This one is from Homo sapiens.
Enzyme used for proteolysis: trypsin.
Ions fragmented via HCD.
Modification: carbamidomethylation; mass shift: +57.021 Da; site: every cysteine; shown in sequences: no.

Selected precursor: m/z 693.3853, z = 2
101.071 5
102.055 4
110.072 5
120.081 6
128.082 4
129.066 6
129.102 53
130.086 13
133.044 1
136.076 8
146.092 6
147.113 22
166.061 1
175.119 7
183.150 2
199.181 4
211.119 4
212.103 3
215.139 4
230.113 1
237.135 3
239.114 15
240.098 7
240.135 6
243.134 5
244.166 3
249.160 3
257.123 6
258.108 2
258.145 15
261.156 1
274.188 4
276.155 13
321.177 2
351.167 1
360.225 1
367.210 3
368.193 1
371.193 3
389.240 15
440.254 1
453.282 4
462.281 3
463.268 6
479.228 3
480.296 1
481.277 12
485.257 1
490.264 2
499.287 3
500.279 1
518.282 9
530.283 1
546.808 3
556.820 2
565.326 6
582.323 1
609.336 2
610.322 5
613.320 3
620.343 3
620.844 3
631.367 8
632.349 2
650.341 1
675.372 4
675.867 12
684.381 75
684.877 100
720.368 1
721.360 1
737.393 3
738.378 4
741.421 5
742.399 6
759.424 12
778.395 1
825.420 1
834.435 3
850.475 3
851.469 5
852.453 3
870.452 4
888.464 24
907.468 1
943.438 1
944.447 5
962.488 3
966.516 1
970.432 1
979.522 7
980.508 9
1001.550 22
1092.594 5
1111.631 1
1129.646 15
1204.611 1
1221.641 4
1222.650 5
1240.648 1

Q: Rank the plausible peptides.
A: QQKLEQLELEK
Est. probability: 99%
Runners-up: none found

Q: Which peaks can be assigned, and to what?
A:
y1	147.113
y2	276.155
y3	389.240
y4	518.282
y5	631.367
y6	759.424
y7	888.464
y8	1001.550
y9	1129.646
y9++	565.326
b2	257.123
y1-H2O	129.102
y1-NH3	130.086
y2-H2O	258.145
y6-H2O	741.421
y6-NH3	742.399
y7-H2O	870.452
y9-H2O	1111.631
y10-NH3++	620.844
b2-H2O	239.114
b2-NH3	240.098
b3-H2O	367.210
b3-NH3	368.193
b4-H2O	480.296
b4-NH3	481.277
b5-H2O	609.336
b5-NH3	610.322
b6-H2O	737.393
b6-NH3	738.378
b7-H2O	850.475
b7-NH3	851.469
b8-H2O	979.522
b8-NH3	980.508
b8-H2O++	490.264
b9-H2O++	546.808
b10-H2O	1221.641
a1	101.071
precursor-H2O++	684.381
precursor-NH3++	684.877
internal LE-CO	215.139
internal EQ-CO	230.113
internal LE	243.134
internal EQ	258.108
internal LEQ	371.193
internal LELE	485.257
internal QKLE	499.287
immonium E	102.055
b10-H2O iso1	1222.650

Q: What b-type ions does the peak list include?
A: b2.

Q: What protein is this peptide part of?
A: Protein FAM107B (FAM107B, Q9H098), residues 88 to 98.

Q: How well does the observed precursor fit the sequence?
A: Compared with the calculated m/z (693.3854), the error amounts to -0.1 ppm.